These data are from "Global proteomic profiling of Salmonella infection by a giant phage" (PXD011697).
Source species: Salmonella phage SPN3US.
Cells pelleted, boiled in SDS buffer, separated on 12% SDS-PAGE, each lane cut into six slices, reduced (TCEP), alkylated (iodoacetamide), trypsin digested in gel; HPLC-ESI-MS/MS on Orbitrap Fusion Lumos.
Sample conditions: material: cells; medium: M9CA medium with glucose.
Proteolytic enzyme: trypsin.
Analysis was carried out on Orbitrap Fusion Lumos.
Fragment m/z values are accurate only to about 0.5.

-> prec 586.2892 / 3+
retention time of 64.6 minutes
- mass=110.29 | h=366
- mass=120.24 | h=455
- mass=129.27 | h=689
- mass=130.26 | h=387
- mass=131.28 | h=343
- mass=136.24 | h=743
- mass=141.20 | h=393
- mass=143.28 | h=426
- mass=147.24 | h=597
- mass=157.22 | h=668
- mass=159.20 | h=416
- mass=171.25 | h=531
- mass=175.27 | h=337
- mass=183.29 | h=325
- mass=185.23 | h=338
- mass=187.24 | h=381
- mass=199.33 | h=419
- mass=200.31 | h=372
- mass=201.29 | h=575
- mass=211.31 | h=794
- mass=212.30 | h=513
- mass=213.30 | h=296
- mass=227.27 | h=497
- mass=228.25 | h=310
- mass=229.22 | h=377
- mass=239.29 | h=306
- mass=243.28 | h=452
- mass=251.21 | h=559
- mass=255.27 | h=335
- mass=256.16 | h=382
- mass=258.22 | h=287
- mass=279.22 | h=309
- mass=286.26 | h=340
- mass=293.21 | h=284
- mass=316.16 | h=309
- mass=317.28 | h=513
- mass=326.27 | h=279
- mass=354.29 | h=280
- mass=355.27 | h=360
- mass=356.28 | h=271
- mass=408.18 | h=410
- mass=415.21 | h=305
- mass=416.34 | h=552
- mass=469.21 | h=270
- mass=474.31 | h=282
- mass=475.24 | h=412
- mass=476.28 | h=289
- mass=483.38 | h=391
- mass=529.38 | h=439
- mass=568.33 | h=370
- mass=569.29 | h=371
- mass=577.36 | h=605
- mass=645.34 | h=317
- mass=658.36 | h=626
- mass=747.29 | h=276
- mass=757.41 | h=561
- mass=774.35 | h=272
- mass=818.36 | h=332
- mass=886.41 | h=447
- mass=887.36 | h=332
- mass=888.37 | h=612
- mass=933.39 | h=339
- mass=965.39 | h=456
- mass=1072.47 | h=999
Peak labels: Imm-Y at 136.24, y1 at 147.24, y8 at 965.39, Imm-F at 120.24, b2 at 159.20, y8²⁺ at 483.38, Imm-H at 110.29, y7 at 818.36, y2-NH3 at 258.22, y8-H2O²⁺ at 474.31, y9-H2O³⁺ at 354.29, y6 at 747.29, b7-H2O at 774.35
First choice: GTDYELIFAHTAYQK (highly likely, 90%)
Modified residues: none
Elemental formula: C81H117N19O25
Theoretical neutral mass: 1755.8468 Da
Mass error: -0.6 ppm
Organism: Salmonella phage
Precursor neutral mass: 1755.846 Da
Residues whose order the peaks leave open: G1-T2, D3-I7, H10-Q14